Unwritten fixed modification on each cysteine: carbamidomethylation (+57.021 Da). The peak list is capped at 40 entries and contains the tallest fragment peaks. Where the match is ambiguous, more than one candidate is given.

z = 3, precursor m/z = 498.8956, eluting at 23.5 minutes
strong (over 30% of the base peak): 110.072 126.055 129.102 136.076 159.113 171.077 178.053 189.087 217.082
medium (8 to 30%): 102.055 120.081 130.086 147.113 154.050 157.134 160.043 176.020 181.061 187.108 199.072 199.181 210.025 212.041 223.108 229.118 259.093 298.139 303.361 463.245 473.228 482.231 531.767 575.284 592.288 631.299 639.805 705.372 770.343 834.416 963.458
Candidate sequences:
1. SEESVEEIERCK (firm)
PTMs: only the fixed ones | Theoretical neutral mass: 1493.6668 Da | Mass error: -1.2 ppm | Bond coverage: 9 of 11 | Organism: Macrostomum lignano | Neutral mass: 1493.665 Da | Residues whose order the peaks leave open: S1-E2, R10-C11
Annotation: 147.11 is y1 | 463.25 is y3 | 592.29 is y4 | 705.37 is y5 | 834.42 is y6 | 963.46 is y7 | 482.23 is y7(2+) | 531.77 is y8(2+) | 575.28 is y9(2+) | 639.81 is y10(2+) | 217.08 is b2 | 129.10 is y1-H2O | 130.09 is y1-NH3 | 473.23 is y7-H2O(2+) | 199.07 is b2-H2O | 189.09 is a2 | 159.11 is internal-SV-CO | 187.11 is internal-SV | 229.12 is internal-VE | 259.09 is internal-EE | 102.06 is imm(E)

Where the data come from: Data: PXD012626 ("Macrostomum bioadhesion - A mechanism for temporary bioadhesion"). The sample was taken from Macrostomum lignano. Recorded for this sample: strain: DV1; material: adhesive footprints. The proteins had been digested by trypsin. Peptides were fragmented with HCD and the spectra were recorded on Q Exactive.